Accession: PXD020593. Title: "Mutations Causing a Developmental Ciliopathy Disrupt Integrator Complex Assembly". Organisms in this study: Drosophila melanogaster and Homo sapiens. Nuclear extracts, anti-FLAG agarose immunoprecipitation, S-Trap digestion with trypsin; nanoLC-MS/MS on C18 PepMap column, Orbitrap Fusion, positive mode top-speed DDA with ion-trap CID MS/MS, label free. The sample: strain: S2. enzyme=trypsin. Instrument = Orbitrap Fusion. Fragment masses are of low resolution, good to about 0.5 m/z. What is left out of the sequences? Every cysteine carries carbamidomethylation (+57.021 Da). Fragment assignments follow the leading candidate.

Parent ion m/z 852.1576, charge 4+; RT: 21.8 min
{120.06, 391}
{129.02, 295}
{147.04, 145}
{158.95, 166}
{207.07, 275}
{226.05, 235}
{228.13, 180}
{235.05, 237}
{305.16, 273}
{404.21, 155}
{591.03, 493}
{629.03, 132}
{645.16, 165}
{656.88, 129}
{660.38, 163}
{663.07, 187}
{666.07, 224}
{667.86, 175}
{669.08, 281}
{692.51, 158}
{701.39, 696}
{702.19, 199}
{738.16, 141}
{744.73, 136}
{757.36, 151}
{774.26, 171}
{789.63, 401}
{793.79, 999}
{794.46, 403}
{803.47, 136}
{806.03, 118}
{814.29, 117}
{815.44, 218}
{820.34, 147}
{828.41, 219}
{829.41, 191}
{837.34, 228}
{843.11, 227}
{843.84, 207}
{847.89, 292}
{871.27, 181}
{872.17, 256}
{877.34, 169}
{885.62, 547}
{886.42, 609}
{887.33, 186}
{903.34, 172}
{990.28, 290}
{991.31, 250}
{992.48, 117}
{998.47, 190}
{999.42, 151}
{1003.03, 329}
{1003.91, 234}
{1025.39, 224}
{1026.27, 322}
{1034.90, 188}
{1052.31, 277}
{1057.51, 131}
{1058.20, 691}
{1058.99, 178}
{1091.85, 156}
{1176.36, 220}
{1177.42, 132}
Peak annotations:
| m/z | ion |
|---|---|
| 147.04 | y1 +K |
| 305.16 | y3 +SA |
| 404.21 | y4 +V |
| 645.16 | y6 +QI |
| 774.26 | y7 +E |
| 903.34 | y8 +E |
| 990.28 | y9 +S |
| 1176.36 | y10 +W |
| 1034.90 | y18^2 |
| 1058.20 | y27^3 |
| 235.05 | b2 +FS |
| 814.29 | b7 |
| 820.34 | b14^2 |
| 877.34 | b15^2 +N |
| 1003.03 | b17^2 +HD |
| 129.02 | y1-18 |
| 757.36 | y7-17 |
| 886.42 | y8-17 |
| 207.07 | a2 |
| 701.39 | b18^3 or y12^2 |
| 847.89 | prec-18^4 |
| 120.06 | F immonium |
| 158.95 | W immonium |
| 887.33 | y8-17 iso1 |
| 1177.42 | y10 iso1 |
Leading candidate: FSPPKQETFFKDDANHDPQWSEEQIVSAK
Confidence: almost certain
PTMs: none; Bonds covered: 14 of 28; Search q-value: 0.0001; From protein: Bifunctional phosphoribosylaminoimidazole carboxylase/phosphoribosylaminoimidazole succinocarboxamide synthetase (Paics, Q9I7S8); Residues: 126-154; Neutral mass: 3404.601 Da; Order taken from the database: F1-S2, P3-E7, T8-K11, D12-A14, H16-D17, P18-Q19, Q24-I25, S27-A28